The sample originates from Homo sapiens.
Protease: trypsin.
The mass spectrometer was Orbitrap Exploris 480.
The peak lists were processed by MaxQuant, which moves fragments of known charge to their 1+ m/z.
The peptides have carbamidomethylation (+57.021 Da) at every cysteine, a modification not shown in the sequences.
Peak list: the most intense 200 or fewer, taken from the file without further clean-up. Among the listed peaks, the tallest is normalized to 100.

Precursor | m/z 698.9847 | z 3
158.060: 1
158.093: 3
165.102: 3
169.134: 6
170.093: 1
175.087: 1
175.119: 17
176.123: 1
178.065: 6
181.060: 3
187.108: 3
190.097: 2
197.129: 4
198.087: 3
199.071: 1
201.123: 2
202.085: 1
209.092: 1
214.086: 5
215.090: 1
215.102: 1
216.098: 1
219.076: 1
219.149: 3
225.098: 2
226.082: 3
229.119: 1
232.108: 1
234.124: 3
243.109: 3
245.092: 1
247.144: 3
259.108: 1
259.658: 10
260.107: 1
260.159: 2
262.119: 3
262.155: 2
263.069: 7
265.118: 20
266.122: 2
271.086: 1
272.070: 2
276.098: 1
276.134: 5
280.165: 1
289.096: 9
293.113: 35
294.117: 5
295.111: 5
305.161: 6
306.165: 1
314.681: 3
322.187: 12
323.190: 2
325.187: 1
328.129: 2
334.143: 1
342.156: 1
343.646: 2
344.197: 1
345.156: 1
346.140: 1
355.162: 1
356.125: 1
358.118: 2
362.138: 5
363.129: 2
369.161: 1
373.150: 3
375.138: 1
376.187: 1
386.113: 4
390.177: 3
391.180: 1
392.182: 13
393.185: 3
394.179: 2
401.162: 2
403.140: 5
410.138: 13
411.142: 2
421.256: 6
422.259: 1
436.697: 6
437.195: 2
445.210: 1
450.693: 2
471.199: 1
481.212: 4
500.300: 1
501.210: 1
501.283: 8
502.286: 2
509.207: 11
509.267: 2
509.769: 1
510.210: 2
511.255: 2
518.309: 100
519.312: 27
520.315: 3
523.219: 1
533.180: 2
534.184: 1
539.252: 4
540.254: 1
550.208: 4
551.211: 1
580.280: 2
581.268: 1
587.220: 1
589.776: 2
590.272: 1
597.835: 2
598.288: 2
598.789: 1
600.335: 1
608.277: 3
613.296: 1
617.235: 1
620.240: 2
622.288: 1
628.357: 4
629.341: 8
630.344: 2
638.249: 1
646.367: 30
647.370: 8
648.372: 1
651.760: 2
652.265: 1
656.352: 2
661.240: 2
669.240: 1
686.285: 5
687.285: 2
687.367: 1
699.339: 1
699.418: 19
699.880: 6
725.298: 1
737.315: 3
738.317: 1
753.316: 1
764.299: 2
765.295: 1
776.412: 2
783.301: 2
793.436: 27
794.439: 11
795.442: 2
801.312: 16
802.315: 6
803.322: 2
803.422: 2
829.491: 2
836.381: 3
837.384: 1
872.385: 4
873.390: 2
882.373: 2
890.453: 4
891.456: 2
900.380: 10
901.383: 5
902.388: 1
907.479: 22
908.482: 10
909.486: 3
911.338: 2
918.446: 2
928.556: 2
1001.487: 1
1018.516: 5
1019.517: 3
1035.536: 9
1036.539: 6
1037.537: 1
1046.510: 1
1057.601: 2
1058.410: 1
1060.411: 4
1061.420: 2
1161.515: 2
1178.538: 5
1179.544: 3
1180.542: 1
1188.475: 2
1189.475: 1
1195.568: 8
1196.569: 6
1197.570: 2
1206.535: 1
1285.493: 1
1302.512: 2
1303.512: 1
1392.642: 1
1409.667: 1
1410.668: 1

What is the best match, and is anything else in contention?
YEVFM[+15.9949]DVCQNFQPVFR
Certainty: very strong, 99%

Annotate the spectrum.
175.119 (y(1)), 322.187 (y(2)), 421.256 (y(3)), 518.309 (y(4)), 259.658 (y(4) 2+), 646.367 (y(5)), 793.436 (y(6)), 907.479 (y(7)), 1035.536 (y(8)), 1195.568 (y(9)), 598.288 (y(9) 2+), 1409.667 (y(11)), 293.113 (b(2)), 392.182 (b(3)), 539.252 (b(4)), 686.285 (b(5)), 801.312 (b(6)), 900.380 (b(7)), 1060.411 (b(8)), 1188.475 (b(9)), 1302.512 (b(10)), 158.093 (y(1)-NH3), 305.161 (y(2)-NH3), 500.300 (y(4)-H2O), 501.283 (y(4)-NH3), 629.341 (y(5)-NH3), 776.412 (y(6)-NH3), 890.453 (y(7)-NH3), 1018.516 (y(8)-NH3), 1178.538 (y(9)-NH3), 589.776 (y(9)-NH3 2+), 1392.642 (y(11)-NH3), 622.288 (b(5)-CH4SO), 737.315 (b(6)-CH4SO), 783.301 (b(6)-H2O), 836.381 (b(7)-CH4SO), 882.373 (b(7)-H2O), 1285.493 (b(10)-NH3), 265.118 (a(2)), 511.255 (a(4)), 872.385 (a(7)), 169.134 (PV-CO internal), 187.108 (DV-CO internal), 197.129 (PV internal), 201.123 (EV-CO internal), 215.102 (DV internal), 219.149 (VF-CO internal), 229.119 (EV internal), 234.124 (NF-CO internal), 243.109 (QN internal), 247.144 (VF internal), 260.107 (VC internal), 262.119 (NF internal), 263.069 (M[+15.9949]D internal), 276.134 (FQ internal), 289.096 (CQ internal), 295.111 (FM[+15.9949] internal), 325.187 (QPV internal), 344.197 (PVF internal), 362.138 (M[+15.9949]DV internal), 376.187 (EVF internal), 390.177 (QNF internal), 394.179 (VFM[+15.9949] internal), 403.140 (CQN internal), 410.138 (FM[+15.9949]D internal), 509.207 (VFM[+15.9949]D internal), 523.219 (EVFM[+15.9949] internal), 550.208 (CQNF internal), 176.123 (y(1) isotope), 260.159 (y(4) 2+ isotope), 266.122 (a(2) isotope), 294.117 (b(2) isotope), 306.165 (y(2)-NH3 isotope), 323.190 (y(2) isotope), 391.180 (QNF internal isotope), 393.185 (b(3) isotope), 411.142 (FM[+15.9949]D internal isotope), 422.259 (y(3) isotope), 502.286 (y(4)-NH3 isotope), 510.210 (VFM[+15.9949]D internal isotope), 519.312 (y(4) isotope), 520.315 (y(4) 2nd isotope), 540.254 (b(4) isotope), 551.211 (CQNF internal isotope), 598.789 (y(9) 2+ isotope), 630.344 (y(5)-NH3 isotope), 647.370 (y(5) isotope), 648.372 (y(5) 2nd isotope), 687.285 (b(5) isotope), 738.317 (b(6)-CH4SO isotope), 794.439 (y(6) isotope), 795.442 (y(6) 2nd isotope), 802.315 (b(6) isotope), 803.322 (b(6) 2nd isotope), 837.384 (b(7)-CH4SO isotope), 873.390 (a(7) isotope), 891.456 (y(7)-NH3 isotope), 901.383 (b(7) isotope), 902.388 (b(7) 2nd isotope), 908.482 (y(7) isotope), 909.486 (y(7) 2nd isotope), 1019.517 (y(8)-NH3 isotope), 1036.539 (y(8) isotope), 1037.537 (y(8) 2nd isotope), 1061.420 (b(8) isotope), 1179.544 (y(9)-NH3 isotope), 1180.542 (y(9)-NH3 2nd isotope), 1189.475 (b(9) isotope), 1196.569 (y(9) isotope), 1197.570 (y(9) 2nd isotope), 1303.512 (b(10) isotope), 1410.668 (y(11) isotope)

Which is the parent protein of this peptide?
Serine-protein kinase ATM (ATM, Q13315), residues 2817 to 2832.